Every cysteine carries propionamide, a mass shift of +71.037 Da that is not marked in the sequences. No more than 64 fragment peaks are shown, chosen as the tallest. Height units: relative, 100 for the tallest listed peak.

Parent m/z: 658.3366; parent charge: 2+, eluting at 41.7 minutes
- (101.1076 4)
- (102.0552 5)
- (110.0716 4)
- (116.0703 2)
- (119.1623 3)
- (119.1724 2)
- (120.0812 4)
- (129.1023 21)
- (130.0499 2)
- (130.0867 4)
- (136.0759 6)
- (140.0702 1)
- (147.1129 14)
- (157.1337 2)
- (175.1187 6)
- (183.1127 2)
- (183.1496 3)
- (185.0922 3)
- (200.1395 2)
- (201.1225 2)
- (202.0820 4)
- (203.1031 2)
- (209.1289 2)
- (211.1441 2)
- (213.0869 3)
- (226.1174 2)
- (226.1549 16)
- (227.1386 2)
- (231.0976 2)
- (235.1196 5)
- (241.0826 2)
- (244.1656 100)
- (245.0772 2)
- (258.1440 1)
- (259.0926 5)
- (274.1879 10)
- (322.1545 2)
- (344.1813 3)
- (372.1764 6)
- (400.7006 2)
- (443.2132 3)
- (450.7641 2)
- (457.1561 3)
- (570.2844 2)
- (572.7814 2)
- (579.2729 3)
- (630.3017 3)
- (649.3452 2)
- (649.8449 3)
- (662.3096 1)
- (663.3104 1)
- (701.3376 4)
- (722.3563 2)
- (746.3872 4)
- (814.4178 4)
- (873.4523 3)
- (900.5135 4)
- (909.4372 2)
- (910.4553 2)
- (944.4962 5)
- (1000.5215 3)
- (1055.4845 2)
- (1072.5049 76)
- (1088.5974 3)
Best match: [Formyl]-TEIAFRPNDPK
How sure: strong
Next best: none in contention
PTMs: formylation on the N-terminus | Mass error: +1.4 ppm | Matched intensity: 72% | Bond coverage: 7 of 10 | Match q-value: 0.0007 | From protein: Sodium/potassium-transporting ATPase subunit beta (ATP1B1, G3MWR4) | Position in protein: 86-96 | Species: Bos taurus | Order not shown by the fragments: F5-R6, P7-D9
Marked peaks: 101.11 immonium K, 102.06 a1+, 120.08 immonium F, 129.10 y1-H2O+, 130.05 b1+, 130.09 y1-NH3+, 147.11 y1+, 185.09 int DP-CO, 213.09 int DP, 226.15 y2-H2O+, 227.14 y2-NH3+, 231.10 a2+, 241.08 b2-H2O+, 244.17 y2+, 259.09 b2+, 344.18 a3+, 372.18 b3+, 443.21 b4+, 570.28 y5+, 746.39 b6+, 873.45 y7+, 944.50 y8+, 1055.48 b9-NH3+, 1072.50 b9+

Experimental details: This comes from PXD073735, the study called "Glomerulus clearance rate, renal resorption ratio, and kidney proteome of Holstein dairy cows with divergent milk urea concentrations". The biological source of the sample is Bos taurus. Experimental condition: strain: German Holstein; material: kidney cortex and medulla; medium: total mixed ration, 15% crude protein. The digest was prepared with trypsin. The data come from Q Exactive HF.